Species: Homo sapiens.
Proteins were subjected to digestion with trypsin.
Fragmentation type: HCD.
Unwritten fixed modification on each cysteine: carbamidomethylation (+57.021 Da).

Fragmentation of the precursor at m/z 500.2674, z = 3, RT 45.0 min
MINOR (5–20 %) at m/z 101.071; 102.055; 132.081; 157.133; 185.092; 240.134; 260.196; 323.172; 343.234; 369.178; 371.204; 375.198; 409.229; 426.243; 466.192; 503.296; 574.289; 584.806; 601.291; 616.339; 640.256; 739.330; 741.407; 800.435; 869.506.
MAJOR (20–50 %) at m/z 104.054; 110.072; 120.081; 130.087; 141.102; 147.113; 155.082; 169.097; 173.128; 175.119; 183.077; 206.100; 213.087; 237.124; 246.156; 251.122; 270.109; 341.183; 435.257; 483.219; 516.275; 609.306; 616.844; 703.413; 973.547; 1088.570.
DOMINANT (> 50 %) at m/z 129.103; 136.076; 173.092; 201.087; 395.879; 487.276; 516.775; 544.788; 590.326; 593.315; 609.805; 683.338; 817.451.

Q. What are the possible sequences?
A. EALPDGVNISKEAR
Reliability: confident

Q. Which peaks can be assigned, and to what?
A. 175.119 -> y1; 246.156 -> y2; 375.198 -> y3; 503.296 -> y4; 590.326 -> y5; 703.413 -> y6; 817.451 -> y7; 409.229 -> y7^2; 973.547 -> y9; 487.276 -> y9^2; 1088.570 -> y10; 544.788 -> y10^2; 593.315 -> y11^2; 395.879 -> y11^3; 201.087 -> b2; 584.806 -> y11-NH3^2; 183.077 -> b2-H2O; 102.055 -> a1; 173.092 -> a2; 270.109 -> int PDG; 369.178 -> int PDGV; 483.219 -> int PDGVN